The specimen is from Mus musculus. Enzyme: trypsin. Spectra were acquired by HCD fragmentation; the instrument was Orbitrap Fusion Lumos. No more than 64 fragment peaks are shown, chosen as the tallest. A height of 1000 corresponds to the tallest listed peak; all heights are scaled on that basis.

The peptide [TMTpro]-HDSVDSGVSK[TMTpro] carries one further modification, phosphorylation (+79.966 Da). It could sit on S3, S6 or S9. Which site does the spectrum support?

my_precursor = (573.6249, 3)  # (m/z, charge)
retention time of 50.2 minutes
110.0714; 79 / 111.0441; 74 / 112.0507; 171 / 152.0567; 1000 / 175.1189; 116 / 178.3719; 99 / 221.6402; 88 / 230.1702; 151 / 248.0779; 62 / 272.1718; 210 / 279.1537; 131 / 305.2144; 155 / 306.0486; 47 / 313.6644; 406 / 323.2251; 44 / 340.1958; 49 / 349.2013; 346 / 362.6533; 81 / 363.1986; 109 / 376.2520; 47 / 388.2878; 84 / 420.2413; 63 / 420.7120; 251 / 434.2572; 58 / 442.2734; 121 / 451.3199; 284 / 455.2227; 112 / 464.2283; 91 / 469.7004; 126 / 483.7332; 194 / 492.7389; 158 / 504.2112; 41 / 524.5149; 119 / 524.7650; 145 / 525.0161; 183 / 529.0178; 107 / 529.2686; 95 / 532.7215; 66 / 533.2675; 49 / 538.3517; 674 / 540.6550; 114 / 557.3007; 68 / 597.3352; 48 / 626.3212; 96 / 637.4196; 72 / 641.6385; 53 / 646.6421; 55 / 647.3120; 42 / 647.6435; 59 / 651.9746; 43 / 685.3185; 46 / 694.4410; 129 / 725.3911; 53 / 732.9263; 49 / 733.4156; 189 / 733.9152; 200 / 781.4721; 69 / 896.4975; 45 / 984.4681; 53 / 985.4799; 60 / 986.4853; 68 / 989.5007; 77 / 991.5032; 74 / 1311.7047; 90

site: S3 | peptide: [TMTpro]-HDS[Phospho]VDSGVSK[TMTpro]. S3 fits b3^2 at 362.6533, b5^2 at 469.7004 and y5 at 781.4721; the alternative, S6, fails to. Ion evidence (b5^2 at 469.7004, y2 at 538.3517 and y4 at 694.4410) fits S3, not S9.

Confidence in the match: confident
Annotated peaks: y1 +K[TMTpro] (451.3199), y2 +S (538.3517), y3 +V (637.4196), y4 +G (694.4410), y5 +S (781.4721), y6 +D (896.4975), b1 +[TMTpro]-H (442.2734), b1^2 (221.6402), b2 +D (557.3007), b2^2 (279.1537), b3^2 +S[Phospho] (362.6533), b5^2 +VD (469.7004), b3-98 (626.3212), b3-98^2 (313.6644), b4-98 (725.3911), b4-98^2 (363.1986), b5-98^2 (420.7120), b6-98^2 (464.2283), b6-18^2 (504.2112), b7-98 (984.4681), b7-98^2 (492.7389), b7-18^2 (532.7215), immonium H (110.0714), whole tag (305.2144), b7-98+i (985.4799), b7-98+2i (986.4853)